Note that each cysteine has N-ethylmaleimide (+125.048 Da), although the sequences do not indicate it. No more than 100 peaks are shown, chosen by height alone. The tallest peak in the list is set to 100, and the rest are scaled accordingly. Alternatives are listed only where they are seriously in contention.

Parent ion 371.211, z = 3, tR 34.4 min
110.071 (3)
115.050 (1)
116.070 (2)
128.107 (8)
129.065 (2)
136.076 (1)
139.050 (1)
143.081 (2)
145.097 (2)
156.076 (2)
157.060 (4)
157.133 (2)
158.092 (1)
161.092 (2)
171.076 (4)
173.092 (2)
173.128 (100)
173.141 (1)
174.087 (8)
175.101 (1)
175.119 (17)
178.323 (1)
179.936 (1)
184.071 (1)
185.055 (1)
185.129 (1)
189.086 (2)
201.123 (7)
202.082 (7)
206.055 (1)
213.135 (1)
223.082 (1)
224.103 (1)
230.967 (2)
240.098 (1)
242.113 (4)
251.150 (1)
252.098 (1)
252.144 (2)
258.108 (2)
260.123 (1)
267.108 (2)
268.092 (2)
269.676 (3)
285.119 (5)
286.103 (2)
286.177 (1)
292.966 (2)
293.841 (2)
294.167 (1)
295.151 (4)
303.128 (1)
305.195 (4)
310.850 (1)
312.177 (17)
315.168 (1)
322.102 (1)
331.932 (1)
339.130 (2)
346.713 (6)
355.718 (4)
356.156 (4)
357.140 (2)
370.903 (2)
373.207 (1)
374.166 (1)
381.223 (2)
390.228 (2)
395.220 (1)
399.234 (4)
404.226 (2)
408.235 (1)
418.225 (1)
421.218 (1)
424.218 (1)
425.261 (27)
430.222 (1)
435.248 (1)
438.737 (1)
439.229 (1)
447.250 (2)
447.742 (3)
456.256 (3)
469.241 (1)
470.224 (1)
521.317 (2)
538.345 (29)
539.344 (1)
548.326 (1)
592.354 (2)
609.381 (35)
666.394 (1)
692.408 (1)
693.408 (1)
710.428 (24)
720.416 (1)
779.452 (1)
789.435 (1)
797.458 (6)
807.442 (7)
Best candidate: SINSTALIHR (confidence 0.99)
Modifications: none
Elemental formula: C47H82N16O15
Monoisotopic mass: 1110.6146 Da
Share of listed intensity explained: 80%
Bonds covered: 8 of 9
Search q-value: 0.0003
Measured neutral mass: 1110.611 Da
Stretches of unproven order: S1-I2
Fragment assignments:
173.128	a2
609.381	y5
538.345	y4
425.261	y3
710.428	y6
312.177	y2
175.119	y1
174.087	internal-NS-CO
202.082	internal-NS
201.123	b2
797.458	y7
346.713	y6-H2O²⁺
285.119	internal-NST-H2O
355.718	y6²⁺
295.151	y2-NH3
305.195	y5²⁺
399.234	y7²⁺
242.113	internal-STA-H2O
171.076	internal-ST-H2O
447.742	y8-NH3²⁺
110.071	immonium H
456.256	y8²⁺
269.676	y4²⁺
173.092	internal-TA
447.250	y8-H2O²⁺
145.097	internal-TA-CO
161.092	internal-ST-CO
157.133	internal-AL-CO
390.228	y7-H2O²⁺
189.086	internal-ST
592.354	y5-NH3
521.317	y4-NH3
408.235	y3-NH3
294.167	y2-H2O
779.452	y7-H2O
184.071	internal-NS-H2O
251.150	internal-IH
693.408	y6-NH3
213.135	y3²⁺
315.168	b3
374.166	internal-NSTA
158.092	y1-NH3
373.207	internal-STAL
303.128	internal-NST
539.344	y4 13C
185.129	internal-AL
260.123	internal-STA
286.177	internal-TAL

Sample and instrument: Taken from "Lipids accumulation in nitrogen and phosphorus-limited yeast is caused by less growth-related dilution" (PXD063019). Species in the dataset: Yarrowia lipolytica and Rhodotorula toruloides. Sample details: strain: IFO0880; material: cells; method: label-free data-dependent acquisition, Orbitrap Fusion Lumos. Proteolytic enzyme: trypsin. Fragmentation mode: HCD.